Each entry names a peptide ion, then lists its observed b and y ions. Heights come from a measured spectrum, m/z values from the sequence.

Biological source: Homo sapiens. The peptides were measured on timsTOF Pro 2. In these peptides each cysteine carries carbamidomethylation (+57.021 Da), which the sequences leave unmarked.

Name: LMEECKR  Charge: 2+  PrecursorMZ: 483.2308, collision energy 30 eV
245.132 (I=16) = b2
463.245 (I=18) = y3
592.287 (I=54) = y4
721.330 (I=100) = y5
852.370 (I=12) = y6

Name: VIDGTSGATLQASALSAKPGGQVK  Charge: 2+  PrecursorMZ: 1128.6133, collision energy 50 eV
585.336 (I=29) = y6
871.500 (I=29) = y9
984.584 (I=68) = y10
1043.537 (I=82) = b11
1213.690 (I=65) = y13
1341.749 (I=100) = y14
1683.939 (I=32) = y18

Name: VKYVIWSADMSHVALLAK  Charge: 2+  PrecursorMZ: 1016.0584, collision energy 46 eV
228.171 (I=100) = b2
331.234 (I=61) = y3
391.234 (I=12) = b3
444.318 (I=11) = y4
490.302 (I=33) = b4
515.355 (I=51) = y5
603.386 (I=45) = b5
614.424 (I=17) = y6
789.466 (I=12) = b6
838.515 (I=50) = y8
876.498 (I=43) = b7
1084.582 (I=59) = y10
1155.619 (I=53) = y11
1242.651 (I=48) = y12
1280.634 (I=11) = b11
1428.730 (I=25) = y13
1541.814 (I=31) = y14

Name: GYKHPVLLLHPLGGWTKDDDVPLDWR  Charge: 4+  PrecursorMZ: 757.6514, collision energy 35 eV
343.685 (I=73) = y5²⁺
349.187 (I=69) = b3
361.198 (I=84) = y2
486.246 (I=31) = b4
511.313 (I=38) = b9²⁺
579.843 (I=66) = b10²⁺
589.309 (I=14) = y4
628.369 (I=65) = b11²⁺
684.911 (I=70) = b12²⁺
686.362 (I=65) = y5
741.933 (I=68) = b14²⁺
785.430 (I=49) = y6
830.392 (I=28) = y14²⁺
834.972 (I=27) = b15²⁺
886.934 (I=62) = y15²⁺
900.457 (I=14) = y7
935.460 (I=77) = y16²⁺
949.544 (I=34) = b17²⁺
1003.990 (I=100) = y17²⁺
1015.484 (I=58) = y8
1021.619 (I=65) = b9
1130.511 (I=14) = y9
1158.678 (I=36) = b10
1171.618 (I=36) = b21²⁺
1173.616 (I=14) = y20²⁺

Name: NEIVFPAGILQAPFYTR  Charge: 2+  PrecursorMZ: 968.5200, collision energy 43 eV
244.093 (I=35) = b2
276.167 (I=14) = y2
357.177 (I=100) = b3
439.230 (I=7) = y3
456.245 (I=88) = b4
586.298 (I=21) = y4
603.314 (I=16) = b5
683.351 (I=51) = y5
754.388 (I=11) = y6
828.425 (I=23) = b8
882.447 (I=5) = y7
941.509 (I=27) = b9
995.531 (I=30) = y8
1108.615 (I=12) = y9
1165.636 (I=15) = y10
1236.674 (I=24) = y11
1253.689 (I=5) = b12
1333.726 (I=47) = y12
1480.795 (I=30) = y13
1579.863 (I=24) = y14
1660.873 (I=13) = b15
1692.947 (I=12) = y15

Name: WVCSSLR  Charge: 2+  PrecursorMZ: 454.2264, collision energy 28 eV
286.155 (I=9) = b2
288.203 (I=10) = y2
375.235 (I=7) = y3
446.186 (I=6) = b3
462.267 (I=30) = y4
622.298 (I=100) = y5
721.366 (I=60) = y6

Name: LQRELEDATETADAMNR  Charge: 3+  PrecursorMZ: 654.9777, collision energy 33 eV
289.162 (I=17) = y2
303.637 (I=16) = y5²⁺
339.155 (I=63) = y6²⁺
398.251 (I=28) = b3
420.202 (I=86) = y3
442.727 (I=27) = b7²⁺
478.246 (I=26) = b8²⁺
491.239 (I=99) = y4
527.294 (I=28) = b4
528.770 (I=35) = b9²⁺
593.291 (I=35) = b10²⁺
606.266 (I=100) = y5
640.378 (I=38) = b5
677.304 (I=78) = y6
679.333 (I=10) = b12²⁺
769.420 (I=29) = b6
778.351 (I=31) = y7
884.447 (I=52) = b7
907.394 (I=83) = y8
955.484 (I=36) = b8
1008.441 (I=34) = y9
1056.532 (I=32) = b9
1185.575 (I=42) = b10

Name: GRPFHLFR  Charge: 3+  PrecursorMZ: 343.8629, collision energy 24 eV
311.183 (I=19) = b3
435.271 (I=17) = y3
458.251 (I=100) = b4
572.330 (I=52) = y4
595.310 (I=41) = b5